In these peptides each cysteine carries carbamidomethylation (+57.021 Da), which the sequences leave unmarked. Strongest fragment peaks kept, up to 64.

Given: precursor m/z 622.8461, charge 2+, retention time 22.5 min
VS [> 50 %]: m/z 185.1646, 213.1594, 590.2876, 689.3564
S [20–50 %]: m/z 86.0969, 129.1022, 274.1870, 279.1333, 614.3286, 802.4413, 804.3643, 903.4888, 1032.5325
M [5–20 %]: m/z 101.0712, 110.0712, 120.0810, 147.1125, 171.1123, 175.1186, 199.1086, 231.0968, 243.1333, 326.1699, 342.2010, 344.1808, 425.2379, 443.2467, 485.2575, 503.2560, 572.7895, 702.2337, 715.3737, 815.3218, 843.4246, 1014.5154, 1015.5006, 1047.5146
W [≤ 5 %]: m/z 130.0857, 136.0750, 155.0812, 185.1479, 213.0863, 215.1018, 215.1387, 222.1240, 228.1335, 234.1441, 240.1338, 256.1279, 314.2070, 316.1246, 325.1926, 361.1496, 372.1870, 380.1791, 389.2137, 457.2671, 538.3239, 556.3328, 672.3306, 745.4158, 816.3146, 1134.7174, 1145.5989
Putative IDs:
- VLETLVSNQNK: 0.99
Molecular formula: C53H93N15O19
Precursor error: +0.3 ppm
Cleavages seen: 8 of 10
Protein: Adenylyltransferase and sulfurtransferase MOCS3 homolog (NEZAVI_LOCUS8524, A0A9P0HBT7)
Protein positions: 30-40
Taxon: Nezara viridula
Order taken from the database: V1-L2, Q9-N10
Ion assignments: immonium L/I (86.0969); immonium Q (101.0712); y1-H2O+ (129.1022); y1-NH3+ (130.0857); y1+ (147.1125); a2+ (185.1646); ET-H2O internal (213.0863); b2+ (213.1594); TL internal (215.1387); ET internal (231.0968); LE internal (243.1333); a3+ (314.2070); LET-H2O internal (326.1699); b3+ (342.2010); LET internal (344.1808); y3-NH3+ (372.1870); y3+ (389.2137); b4-H2O+ (425.2379); b4+ (443.2467); LETL internal (457.2671); y4+ (503.2560); b5-H2O+ (538.3239); b5+ (556.3328); y5+ (590.2876); prec-NH3++ (614.3286); y6-NH3+ (672.3306); y6+ (689.3564); y7+ (802.4413); y8+ (903.4888); y9-H2O+ (1014.5154); y9-NH3+ (1015.5006); y9+ (1032.5325)

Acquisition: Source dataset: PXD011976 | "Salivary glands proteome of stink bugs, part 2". organism=Nezara viridula. Conditions of this sample: material: salivary glands; sex and stage: mature female; extract: soluble protein extract, trypsin digest. The protein sample was treated with trypsin for digestion. Source instrument: Q Exactive Plus.